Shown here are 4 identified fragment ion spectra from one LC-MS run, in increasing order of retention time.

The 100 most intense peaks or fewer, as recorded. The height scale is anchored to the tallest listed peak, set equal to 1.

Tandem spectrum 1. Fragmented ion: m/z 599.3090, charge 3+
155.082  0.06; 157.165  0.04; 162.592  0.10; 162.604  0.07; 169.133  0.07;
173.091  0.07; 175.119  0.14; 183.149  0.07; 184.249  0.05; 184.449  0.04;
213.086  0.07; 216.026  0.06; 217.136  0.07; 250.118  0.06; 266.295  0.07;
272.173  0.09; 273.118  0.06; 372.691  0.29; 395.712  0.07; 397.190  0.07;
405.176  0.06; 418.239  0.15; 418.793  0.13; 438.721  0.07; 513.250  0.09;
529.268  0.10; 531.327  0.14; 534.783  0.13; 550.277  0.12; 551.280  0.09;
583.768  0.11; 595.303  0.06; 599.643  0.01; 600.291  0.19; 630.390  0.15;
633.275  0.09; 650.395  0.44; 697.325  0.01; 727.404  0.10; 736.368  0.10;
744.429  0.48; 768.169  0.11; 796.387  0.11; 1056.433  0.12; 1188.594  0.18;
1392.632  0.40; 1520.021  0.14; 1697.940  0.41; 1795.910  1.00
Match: LMHRHS(ph)PLNVLGSVR 90%
Calculated monoisotopic mass: 1794.9077 Da; Bond coverage: 5 of 14
Ion assignments: 175.119 [y1] | 217.136 [a2] | 372.691 [b6-H3PO4++] | 418.239 [y4] | 531.327 [y5] | 534.783 [b9-H3PO4++] | 583.768 [b9++] | 630.390 [y6] | 727.404 [y7-NH3] | 744.429 [y7] | 1795.910 [prec]

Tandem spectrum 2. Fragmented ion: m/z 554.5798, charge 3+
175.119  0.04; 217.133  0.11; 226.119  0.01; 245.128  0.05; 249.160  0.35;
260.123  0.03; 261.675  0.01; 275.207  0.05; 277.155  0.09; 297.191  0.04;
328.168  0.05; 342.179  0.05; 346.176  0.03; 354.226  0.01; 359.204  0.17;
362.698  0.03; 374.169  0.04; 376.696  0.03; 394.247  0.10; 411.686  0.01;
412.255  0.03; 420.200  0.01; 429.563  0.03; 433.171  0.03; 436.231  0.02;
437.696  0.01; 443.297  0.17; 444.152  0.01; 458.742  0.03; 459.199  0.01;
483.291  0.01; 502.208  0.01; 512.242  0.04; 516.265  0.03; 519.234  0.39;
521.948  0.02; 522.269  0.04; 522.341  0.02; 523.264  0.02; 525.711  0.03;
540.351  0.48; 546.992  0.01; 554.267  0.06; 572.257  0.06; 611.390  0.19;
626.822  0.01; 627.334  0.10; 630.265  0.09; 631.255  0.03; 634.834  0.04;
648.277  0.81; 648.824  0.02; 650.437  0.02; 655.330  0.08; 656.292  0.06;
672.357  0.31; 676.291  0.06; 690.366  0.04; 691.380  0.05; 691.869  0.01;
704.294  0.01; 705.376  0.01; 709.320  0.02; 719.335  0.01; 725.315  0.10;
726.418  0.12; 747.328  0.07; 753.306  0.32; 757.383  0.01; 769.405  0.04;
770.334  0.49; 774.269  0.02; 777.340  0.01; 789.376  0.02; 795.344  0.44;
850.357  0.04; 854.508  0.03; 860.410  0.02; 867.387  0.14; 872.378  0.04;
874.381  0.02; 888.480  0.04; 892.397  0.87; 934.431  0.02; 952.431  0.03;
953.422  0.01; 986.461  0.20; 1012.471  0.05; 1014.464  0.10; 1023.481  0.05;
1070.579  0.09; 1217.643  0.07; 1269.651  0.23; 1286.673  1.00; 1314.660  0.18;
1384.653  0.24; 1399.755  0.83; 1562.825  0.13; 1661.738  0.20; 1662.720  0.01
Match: KRS(ph)FGNPFEC(cam)PSR 99%
Calculated monoisotopic mass: 1660.7181 Da; Bond coverage: 7 of 12
Ion assignments: 175.119 [y1] | 217.133 [int PF-CO] | 245.128 [int PF] | 260.123 [y4++] | 342.179 [y3-NH3] | 354.226 [b3-H3PO4] | 359.204 [y3] | 374.169 [int PFE] | 437.696 [y7-H2O++] | 458.742 [b8-H3PO4++] | 502.208 [y4-NH3] | 519.234 [y4] | 523.264 [b9-H3PO4++] | 572.257 [b9++] | 630.265 [y5-H2O] | 631.255 [y5-NH3] | 648.277 [y5] | 656.292 [b5] | 672.357 [b6-H3PO4] | 753.306 [b6-NH3] | 769.405 [b7-H3PO4] | 770.334 [b6] | 777.340 [y6-H2O] | 795.344 [y6] | 850.357 [b7-NH3] | 867.387 [b7] | 874.381 [y7-H2O] | 892.397 [y7] | 986.461 [a8] | 1014.464 [b8]

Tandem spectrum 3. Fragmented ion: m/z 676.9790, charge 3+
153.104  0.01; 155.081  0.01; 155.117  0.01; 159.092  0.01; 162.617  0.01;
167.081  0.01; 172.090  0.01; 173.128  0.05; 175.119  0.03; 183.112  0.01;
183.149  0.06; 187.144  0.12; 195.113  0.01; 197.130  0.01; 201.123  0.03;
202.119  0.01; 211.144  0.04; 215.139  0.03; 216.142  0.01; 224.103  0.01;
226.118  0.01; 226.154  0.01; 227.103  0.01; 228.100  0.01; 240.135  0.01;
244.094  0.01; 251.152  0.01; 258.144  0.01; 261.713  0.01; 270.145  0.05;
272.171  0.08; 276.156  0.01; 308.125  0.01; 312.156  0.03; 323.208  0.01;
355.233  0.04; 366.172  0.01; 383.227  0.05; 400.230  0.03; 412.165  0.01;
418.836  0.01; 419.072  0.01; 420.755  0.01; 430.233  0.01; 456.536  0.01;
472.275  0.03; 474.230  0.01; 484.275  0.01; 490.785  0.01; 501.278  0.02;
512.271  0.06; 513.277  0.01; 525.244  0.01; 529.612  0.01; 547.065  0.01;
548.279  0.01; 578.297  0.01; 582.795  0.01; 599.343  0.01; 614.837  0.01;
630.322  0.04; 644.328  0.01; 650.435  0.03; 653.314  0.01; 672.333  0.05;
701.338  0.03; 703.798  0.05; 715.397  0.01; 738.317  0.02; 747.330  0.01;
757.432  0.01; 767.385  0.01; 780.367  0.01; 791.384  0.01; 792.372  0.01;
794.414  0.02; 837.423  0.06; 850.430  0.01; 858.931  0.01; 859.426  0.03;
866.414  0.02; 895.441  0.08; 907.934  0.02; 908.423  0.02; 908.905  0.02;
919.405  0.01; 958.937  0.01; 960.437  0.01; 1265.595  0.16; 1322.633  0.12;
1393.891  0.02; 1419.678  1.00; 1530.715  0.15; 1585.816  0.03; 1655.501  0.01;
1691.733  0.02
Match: SLS(ph)LEPGPC(cam)LGAHETPQR 90% or S(ph)LSLEPGPC(cam)LGAHETPQR 5%
The site of the modification is ambiguous.
Calculated monoisotopic mass: 2027.9136 Da; Bond coverage: 10 of 17
Ion assignments under the best match: 155.081 [int PG] | 173.128 [a2] | 175.119 [y1] | 183.112 [b2-H2O] | 201.123 [b2] | 226.118 [int PQ] | 227.103 [int EP] | 270.145 [b3-H3PO4] | 383.227 [b4-H3PO4] | 400.230 [y3] | 412.165 [int PGPC(cam)] | 501.278 [y4] | 512.271 [b5-H3PO4] | 513.277 [b5-H3PO4 13C] | 630.322 [y5] | 701.338 [y13-H2O++] | 767.385 [y6] | 895.441 [y8] | 919.405 [b17-NH3++] | 1265.595 [y11] | 1322.633 [y12] | 1419.678 [y13] | 1530.715 [y14-H2O]

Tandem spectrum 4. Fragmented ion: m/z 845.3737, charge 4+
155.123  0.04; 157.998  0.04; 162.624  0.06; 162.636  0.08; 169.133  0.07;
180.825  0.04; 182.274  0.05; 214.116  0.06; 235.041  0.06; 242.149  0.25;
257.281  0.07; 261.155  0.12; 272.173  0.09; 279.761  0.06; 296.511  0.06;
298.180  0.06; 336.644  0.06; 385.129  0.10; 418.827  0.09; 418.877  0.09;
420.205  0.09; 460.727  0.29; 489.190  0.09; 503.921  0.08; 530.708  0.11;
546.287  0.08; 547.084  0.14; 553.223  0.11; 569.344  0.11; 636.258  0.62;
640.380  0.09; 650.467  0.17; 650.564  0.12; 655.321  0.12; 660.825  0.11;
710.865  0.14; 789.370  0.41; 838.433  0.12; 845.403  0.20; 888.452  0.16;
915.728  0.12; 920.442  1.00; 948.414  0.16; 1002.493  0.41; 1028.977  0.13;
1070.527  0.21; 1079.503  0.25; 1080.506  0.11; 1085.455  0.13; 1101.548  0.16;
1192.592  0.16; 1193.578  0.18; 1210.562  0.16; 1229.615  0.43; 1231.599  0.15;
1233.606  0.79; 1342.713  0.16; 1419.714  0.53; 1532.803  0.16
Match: HSC(cam)PAT(ph)PEDTEDGQLQISVYEDSVAAHLTK 85%
Calculated monoisotopic mass: 3377.4759 Da; Bond coverage: 7 of 29; Protein match: Diacylglycerol kinase (LOC113109029, A0A6P6Q4C9)
Ion assignments: 242.149 [int VAA] | 385.129 [b3] | 489.190 [b9-H3PO4++] | 553.223 [b5] | 569.344 [y5] | 636.258 [b6-H3PO4] | 640.380 [y6] | 1233.606 [y11] | 1419.714 [y13] | 1532.803 [y14]

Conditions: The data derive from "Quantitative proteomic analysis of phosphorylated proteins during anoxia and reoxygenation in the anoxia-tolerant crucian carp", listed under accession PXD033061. Derived from Carassius carassius. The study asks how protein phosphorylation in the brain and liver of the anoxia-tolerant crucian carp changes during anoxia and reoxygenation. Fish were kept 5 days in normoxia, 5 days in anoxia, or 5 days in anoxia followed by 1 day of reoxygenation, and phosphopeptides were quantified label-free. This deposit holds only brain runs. Experimental condition: material: brain; extract: phosphopeptides (TiO2 enrichment). The peptides result from digestion with trypsin. Measurements were performed with Q Exactive as the instrument.